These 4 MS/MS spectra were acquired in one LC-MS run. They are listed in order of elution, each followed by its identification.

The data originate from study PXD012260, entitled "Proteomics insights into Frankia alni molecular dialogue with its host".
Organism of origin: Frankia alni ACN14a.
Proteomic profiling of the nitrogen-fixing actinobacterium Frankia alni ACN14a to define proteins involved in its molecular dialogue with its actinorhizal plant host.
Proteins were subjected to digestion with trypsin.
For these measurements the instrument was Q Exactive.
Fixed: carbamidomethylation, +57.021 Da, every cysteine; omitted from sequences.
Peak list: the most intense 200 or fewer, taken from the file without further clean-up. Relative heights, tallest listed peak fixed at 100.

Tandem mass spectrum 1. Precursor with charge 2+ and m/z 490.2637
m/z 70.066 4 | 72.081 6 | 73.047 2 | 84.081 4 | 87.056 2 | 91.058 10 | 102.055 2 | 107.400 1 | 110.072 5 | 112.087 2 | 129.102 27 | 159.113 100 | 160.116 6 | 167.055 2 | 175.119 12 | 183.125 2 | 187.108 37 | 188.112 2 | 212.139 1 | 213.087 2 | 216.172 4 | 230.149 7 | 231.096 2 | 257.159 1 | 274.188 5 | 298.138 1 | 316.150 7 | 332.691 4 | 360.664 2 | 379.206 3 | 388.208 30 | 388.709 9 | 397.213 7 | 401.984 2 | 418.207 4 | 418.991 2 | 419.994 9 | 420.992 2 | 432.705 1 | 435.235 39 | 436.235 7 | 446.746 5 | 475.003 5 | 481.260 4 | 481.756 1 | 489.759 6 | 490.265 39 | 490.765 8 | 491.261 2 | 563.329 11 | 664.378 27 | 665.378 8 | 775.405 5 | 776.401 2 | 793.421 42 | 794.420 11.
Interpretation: SVETKPYR, 99%
Explained peaks: 175.119 y_1+; 435.235 y_3+; 563.329 y_4+; 664.378 y_5+; 332.691 y_5++; 793.421 y_6+; 397.213 y_6++; 446.746 y_7++; 187.108 b_2+; 316.150 b_3+; 418.207 y_3-NH3+; 775.405 y_6-H2O+; 388.208 y_6-H2O++; 298.138 b_3-H2O+; 159.113 a_2+; 481.260 parent-H2O++; 490.265 parent++; 212.139 internal TK-H2O; 213.087 internal ET-H2O; 230.149 internal TK; 231.096 internal ET; 70.066 Imm-P; 72.081 Imm-V; 84.081 Imm-K-NH3; 102.055 Imm-E; 112.087 Imm-R-NH3; 160.116 a_2+ 13C; 188.112 b_2+ 13C; 388.709 y_6-H2O++ 13C; 436.235 y_3+ 13C; 481.756 parent-H2O++ 13C; 490.765 parent++ 13C; 665.378 y_5+ 13C; 776.401 y_6-H2O+ 13C; 794.420 y_6+ 13C

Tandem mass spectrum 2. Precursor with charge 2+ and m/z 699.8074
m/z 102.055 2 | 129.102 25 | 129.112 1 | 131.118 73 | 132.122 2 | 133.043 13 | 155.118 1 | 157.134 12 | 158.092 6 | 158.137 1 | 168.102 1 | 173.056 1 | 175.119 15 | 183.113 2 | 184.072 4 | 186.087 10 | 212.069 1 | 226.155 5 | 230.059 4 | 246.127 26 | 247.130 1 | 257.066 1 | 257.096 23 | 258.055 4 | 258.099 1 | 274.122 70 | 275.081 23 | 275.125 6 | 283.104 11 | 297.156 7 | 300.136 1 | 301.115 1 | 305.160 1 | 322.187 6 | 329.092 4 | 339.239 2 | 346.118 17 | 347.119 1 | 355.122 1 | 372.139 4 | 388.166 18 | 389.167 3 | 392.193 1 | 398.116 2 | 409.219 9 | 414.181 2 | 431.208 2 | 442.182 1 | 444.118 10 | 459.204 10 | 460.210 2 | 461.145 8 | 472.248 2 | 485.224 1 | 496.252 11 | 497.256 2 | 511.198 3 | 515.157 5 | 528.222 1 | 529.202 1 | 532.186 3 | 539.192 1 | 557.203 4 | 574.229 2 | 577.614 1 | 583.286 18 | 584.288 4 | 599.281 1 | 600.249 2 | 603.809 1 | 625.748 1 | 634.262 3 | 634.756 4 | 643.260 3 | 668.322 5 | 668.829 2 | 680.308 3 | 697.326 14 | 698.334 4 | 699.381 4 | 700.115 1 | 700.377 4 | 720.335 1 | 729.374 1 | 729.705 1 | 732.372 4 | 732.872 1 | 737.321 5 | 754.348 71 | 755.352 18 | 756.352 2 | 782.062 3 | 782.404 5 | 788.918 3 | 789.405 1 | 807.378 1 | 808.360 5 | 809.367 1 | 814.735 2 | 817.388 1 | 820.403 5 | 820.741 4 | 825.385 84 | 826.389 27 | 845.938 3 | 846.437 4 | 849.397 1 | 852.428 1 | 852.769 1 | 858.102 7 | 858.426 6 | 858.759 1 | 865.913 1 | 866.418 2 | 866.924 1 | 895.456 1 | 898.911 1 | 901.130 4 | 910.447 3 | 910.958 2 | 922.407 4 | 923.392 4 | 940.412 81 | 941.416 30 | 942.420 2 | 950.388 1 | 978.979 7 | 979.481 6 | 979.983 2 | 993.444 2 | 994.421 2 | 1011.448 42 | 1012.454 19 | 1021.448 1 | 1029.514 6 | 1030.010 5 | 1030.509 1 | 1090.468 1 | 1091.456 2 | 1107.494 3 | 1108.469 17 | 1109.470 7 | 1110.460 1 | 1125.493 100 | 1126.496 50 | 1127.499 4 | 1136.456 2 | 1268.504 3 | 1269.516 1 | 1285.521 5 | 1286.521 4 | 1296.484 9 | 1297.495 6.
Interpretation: LCNADAGNSSSFR, 99%
Explained peaks: 175.119 y_1+; 322.187 y_2+; 409.219 y_3+; 496.252 y_4+; 583.286 y_5+; 697.326 y_6+; 754.348 y_7+; 825.385 y_8+; 940.412 y_9+; 1011.448 y_10+; 1125.493 y_11+; 1285.521 y_12+; 643.260 y_12++; 274.122 b_2+; 388.166 b_3+; 459.204 b_4+; 574.229 b_5+; 158.092 y_1-NH3+; 305.160 y_2-NH3+; 392.193 y_3-NH3+; 737.321 y_7-NH3+; 807.378 y_8-H2O+; 808.360 y_8-NH3+; 922.407 y_9-H2O+; 923.392 y_9-NH3+; 993.444 y_10-H2O+; 994.421 y_10-NH3+; 1108.469 y_11-NH3+; 1268.504 y_12-NH3+; 634.262 y_12-H2O++; 634.756 y_12-NH3++; 557.203 b_5-NH3+; 246.127 a_2+; 431.208 a_4+; 186.087 internal NA; 275.081 internal CN; 301.115 internal NAD; 346.118 internal CNA; 461.145 internal CNAD; 129.112 Imm-R; 133.043 Imm-C(cam); 247.130 a_2+ 13C; 275.125 b_2+ 13C; 347.119 internal CNA 13C; 389.167 b_3+ 13C; 460.210 b_4+ 13C; 497.256 y_4+ 13C; 584.288 y_5+ 13C; 698.334 y_6+ 13C; 755.352 y_7+ 13C; 756.352 y_7+ 13C2; 809.367 y_8-NH3+ 13C; 826.389 y_8+ 13C; 941.416 y_9+ 13C; 942.420 y_9+ 13C2; 1012.454 y_10+ 13C; 1109.470 y_11-NH3+ 13C; 1126.496 y_11+ 13C; 1127.499 y_11+ 13C2; 1269.516 y_12-NH3+ 13C; 1286.521 y_12+ 13C

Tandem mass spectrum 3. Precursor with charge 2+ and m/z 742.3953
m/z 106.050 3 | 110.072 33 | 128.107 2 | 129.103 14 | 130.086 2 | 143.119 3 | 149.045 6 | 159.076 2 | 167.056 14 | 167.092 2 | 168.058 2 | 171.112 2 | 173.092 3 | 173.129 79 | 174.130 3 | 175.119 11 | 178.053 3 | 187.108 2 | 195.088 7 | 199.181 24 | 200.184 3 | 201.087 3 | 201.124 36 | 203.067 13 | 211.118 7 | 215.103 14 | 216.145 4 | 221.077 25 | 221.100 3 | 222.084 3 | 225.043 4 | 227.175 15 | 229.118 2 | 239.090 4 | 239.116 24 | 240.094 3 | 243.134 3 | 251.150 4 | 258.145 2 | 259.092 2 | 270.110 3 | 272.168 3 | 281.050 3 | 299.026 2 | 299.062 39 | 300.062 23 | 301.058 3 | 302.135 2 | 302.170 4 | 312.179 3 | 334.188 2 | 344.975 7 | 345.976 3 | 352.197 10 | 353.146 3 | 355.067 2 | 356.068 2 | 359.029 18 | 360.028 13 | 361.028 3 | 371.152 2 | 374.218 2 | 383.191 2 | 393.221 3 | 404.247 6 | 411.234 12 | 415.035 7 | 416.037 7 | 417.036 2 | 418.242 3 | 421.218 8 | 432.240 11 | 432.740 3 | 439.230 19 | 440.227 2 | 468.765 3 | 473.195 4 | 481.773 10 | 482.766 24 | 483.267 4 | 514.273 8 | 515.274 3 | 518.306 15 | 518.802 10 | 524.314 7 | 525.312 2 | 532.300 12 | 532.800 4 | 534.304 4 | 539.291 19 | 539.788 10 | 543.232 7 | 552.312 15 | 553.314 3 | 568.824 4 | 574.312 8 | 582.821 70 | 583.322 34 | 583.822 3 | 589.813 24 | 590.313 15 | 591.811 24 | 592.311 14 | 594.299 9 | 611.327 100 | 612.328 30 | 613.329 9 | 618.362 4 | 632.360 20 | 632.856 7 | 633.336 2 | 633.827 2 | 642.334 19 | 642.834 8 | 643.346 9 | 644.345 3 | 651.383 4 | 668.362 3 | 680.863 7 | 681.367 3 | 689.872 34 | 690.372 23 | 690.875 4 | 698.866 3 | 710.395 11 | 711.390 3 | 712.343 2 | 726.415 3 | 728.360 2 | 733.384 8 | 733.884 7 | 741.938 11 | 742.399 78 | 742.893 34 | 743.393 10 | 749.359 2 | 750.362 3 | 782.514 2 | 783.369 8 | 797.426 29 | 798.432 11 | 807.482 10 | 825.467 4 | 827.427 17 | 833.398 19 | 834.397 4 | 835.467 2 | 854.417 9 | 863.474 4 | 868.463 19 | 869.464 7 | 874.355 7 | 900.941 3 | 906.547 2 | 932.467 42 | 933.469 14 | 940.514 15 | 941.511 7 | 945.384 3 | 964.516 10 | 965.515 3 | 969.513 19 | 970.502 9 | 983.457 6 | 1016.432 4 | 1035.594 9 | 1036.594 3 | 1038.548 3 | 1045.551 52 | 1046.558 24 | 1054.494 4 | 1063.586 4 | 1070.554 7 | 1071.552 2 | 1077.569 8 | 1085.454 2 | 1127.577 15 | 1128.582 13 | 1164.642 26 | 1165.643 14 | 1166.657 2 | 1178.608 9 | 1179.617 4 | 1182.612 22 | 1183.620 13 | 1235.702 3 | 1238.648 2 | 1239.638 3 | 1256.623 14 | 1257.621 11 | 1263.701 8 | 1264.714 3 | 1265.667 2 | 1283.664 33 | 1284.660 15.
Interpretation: TVTHLVRVEEVDS, 90%
Explained peaks: 106.050 y_1+; 221.077 y_2+; 833.398 y_7+; 932.467 y_8+; 1045.551 y_9+; 1182.612 y_10+; 591.811 y_10++; 1283.664 y_11+; 642.334 y_11++; 201.124 b_2+; 302.170 b_3+; 439.230 b_4+; 552.312 b_5+; 651.383 b_6+; 807.482 b_7+; 404.247 b_7++; 906.547 b_8+; 1035.594 b_9+; 518.306 b_9++; 1164.642 b_10+; 582.821 b_10++; 1263.701 b_11+; 632.360 b_11++; 689.872 b_12++; 203.067 y_2-H2O+; 302.135 y_3-H2O+; 514.273 y_9-H2O++; 633.336 y_11-H2O++; 633.827 y_11-NH3++; 421.218 b_4-H2O+; 534.304 b_5-H2O+; 574.312 b_10-NH3++; 680.863 b_12-H2O++; 173.129 a_2+; 411.234 a_4+; 733.384 parent-H2O++; 187.108 internal VD-CO; 211.118 internal TH-CO; 215.103 internal VD; 229.118 internal VE; 239.116 internal TH; 251.150 internal HL; 259.092 internal EE; 334.188 internal THL-H2O; 352.197 internal THL; 110.072 Imm-H; 174.130 a_2+ 13C; 553.314 b_5+ 13C; 583.322 b_10++ 13C; 583.822 b_10++ 13C2; 592.311 y_10++ 13C; 642.834 y_11++ 13C; 681.367 b_12-H2O++ 13C; 690.372 b_12++ 13C; 690.875 b_12++ 13C2; 733.884 parent-H2O++ 13C; 834.397 y_7+ 13C; 933.469 y_8+ 13C; 1036.594 b_9+ 13C; 1046.558 y_9+ 13C; 1165.643 b_10+ 13C; 1183.620 y_10+ 13C; 1264.714 b_11+ 13C; 1284.660 y_11+ 13C
Another precursor seems to contribute: ILEGTTASVPPQGGR (2+), giving 175.119 y_1+; 227.175 b_2+; 611.327 y_6+; 710.395 y_7+; 797.426 y_8+; 868.463 y_9+; 969.513 y_10+; 1070.554 y_11+; 1127.577 y_12+; 1256.623 y_13+

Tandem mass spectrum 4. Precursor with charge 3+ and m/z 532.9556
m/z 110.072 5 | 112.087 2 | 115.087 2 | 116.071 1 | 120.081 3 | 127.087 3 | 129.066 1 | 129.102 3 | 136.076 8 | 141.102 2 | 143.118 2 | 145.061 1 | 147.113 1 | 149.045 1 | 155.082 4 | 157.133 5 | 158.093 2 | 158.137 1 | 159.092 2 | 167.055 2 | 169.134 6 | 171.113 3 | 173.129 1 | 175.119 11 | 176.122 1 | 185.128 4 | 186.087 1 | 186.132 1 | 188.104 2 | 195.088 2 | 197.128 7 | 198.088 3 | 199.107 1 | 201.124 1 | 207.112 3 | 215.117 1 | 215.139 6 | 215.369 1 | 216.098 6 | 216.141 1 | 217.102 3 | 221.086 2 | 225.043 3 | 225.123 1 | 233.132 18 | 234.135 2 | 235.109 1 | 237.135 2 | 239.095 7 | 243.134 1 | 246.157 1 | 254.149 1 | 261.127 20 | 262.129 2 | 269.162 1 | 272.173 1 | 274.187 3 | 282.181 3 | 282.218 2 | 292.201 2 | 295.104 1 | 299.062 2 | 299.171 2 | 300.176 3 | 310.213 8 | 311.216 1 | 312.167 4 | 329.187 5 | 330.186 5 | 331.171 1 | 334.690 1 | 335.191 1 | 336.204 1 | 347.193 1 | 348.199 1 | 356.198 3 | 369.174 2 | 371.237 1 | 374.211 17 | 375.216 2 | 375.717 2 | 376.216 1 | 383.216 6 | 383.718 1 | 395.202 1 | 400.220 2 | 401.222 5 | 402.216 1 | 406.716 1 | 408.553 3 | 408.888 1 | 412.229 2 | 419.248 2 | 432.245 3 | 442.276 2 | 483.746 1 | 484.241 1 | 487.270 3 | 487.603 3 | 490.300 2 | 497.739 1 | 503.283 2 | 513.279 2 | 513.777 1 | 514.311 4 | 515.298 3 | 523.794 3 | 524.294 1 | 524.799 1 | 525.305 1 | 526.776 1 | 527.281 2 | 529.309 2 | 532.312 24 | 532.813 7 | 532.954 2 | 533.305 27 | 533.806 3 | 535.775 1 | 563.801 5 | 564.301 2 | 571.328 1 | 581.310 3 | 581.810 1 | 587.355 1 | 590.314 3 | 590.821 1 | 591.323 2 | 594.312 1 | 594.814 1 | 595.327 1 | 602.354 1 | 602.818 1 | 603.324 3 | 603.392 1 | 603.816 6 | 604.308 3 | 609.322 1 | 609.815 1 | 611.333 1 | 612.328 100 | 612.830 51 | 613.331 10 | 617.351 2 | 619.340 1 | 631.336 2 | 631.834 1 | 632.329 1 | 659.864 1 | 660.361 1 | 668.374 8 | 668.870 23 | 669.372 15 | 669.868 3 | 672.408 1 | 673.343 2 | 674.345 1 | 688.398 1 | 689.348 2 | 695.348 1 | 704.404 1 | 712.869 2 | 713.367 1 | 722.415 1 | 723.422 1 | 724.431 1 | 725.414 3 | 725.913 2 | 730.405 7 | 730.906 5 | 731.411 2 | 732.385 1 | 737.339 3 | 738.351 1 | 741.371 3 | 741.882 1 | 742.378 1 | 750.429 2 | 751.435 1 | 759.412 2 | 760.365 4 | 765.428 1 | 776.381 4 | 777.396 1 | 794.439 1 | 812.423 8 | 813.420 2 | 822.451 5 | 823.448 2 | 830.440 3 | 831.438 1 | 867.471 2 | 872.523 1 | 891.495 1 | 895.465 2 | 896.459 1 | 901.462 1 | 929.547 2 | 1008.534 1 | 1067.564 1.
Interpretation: M(ox)LLPTGRPGETVPGR, 99%
Explained peaks: 175.119 y_1+; 529.309 y_5+; 812.423 y_8+; 406.716 y_8++; 513.279 y_10++; 563.801 y_11++; 612.328 y_12++; 408.553 y_12+++; 668.870 y_13++; 725.414 y_14++; 261.127 b_2+; 374.211 b_3+; 158.093 y_1-NH3+; 215.117 y_2-NH3+; 312.167 y_3-NH3+; 603.324 y_12-H2O++; 603.816 y_12-NH3++; 659.864 y_13-H2O++; 660.361 y_13-NH3++; 197.128 b_2-CH4SO+; 310.213 b_3-CH4SO+; 356.198 b_3-H2O+; 233.132 a_2+; 527.281 parent-NH3+++; 532.954 parent+++; 127.087 internal PG-CO; 155.082 internal PG; 171.113 internal PT-CO; 173.129 internal TV-CO; 199.107 internal PT; 201.124 internal TV; 254.149 internal VPG; 412.229 internal PTGR; 484.241 internal PGETV; 112.087 Imm-R-NH3; 176.122 y_1+ 13C; 234.135 a_2+ 13C; 262.129 b_2+ 13C; 311.216 b_3-CH4SO+ 13C; 375.216 b_3+ 13C; 376.216 b_3+ 13C2; 408.888 y_12+++ 13C; 513.777 y_10++ 13C; 564.301 y_11++ 13C; 612.830 y_12++ 13C; 613.331 y_12++ 13C2; 669.372 y_13++ 13C; 669.868 y_13++ 13C2; 725.913 y_14++ 13C; 813.420 y_8+ 13C